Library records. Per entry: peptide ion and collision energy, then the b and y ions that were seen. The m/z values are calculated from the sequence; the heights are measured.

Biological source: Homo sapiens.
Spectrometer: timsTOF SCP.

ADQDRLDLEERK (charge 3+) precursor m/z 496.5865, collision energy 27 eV
281.153 44 y4++
293.633 41 b5++
303.214 41 y2
337.695 43 y5++
407.688 27 b7++
430.157 37 b4
432.257 65 y3
451.751 27 y7++
464.230 65 b8++
528.751 41 b9++
529.801 54 y8++
561.299 58 y4
586.258 47 b5
587.315 96 y9++
593.273 16 b10++
651.344 85 y10++
671.323 32 b11++
674.383 61 y5
699.342 33 b6
708.857 100 y11++
789.410 32 y6
814.369 44 b7
902.494 22 y7
927.453 32 b8

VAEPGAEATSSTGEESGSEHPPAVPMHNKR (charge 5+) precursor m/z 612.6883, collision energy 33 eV
391.708 100 y6++
554.316 44 y4
685.356 80 y5
725.346 71 b8
778.891 57 y14++
822.407 31 y15++
826.394 41 b9
886.928 61 y16++
951.450 71 y17++
979.961 91 y18++
1146.620 19 y10

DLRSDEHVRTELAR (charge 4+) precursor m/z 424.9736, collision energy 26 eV
358.664 69 b6++
359.240 48 y3
373.219 63 y6++
422.754 100 y7++
472.251 46 b4
491.283 63 y8++
587.278 35 b5
589.330 28 y5
656.834 33 y11++
669.823 26 b11++
716.321 30 b6

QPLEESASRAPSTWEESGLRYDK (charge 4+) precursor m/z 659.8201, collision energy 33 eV
419.725 75 y7++
484.246 100 y8++
548.767 82 y9++
581.304 85 y4
597.288 5 b5
641.807 52 y10++
692.331 25 y11++
694.388 38 y5
735.847 51 y12++
751.410 55 y6
755.357 55 b7
784.373 92 y13++
838.442 43 y7
842.389 14 b8
967.484 28 y8
1020.493 24 y18++
1096.527 12 y9

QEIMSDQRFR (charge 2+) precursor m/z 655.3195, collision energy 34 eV
258.108 78 b2
322.187 71 y2
371.193 73 b3
606.347 60 y4
704.292 100 b6
721.374 57 y5
808.406 33 y6
939.447 58 y7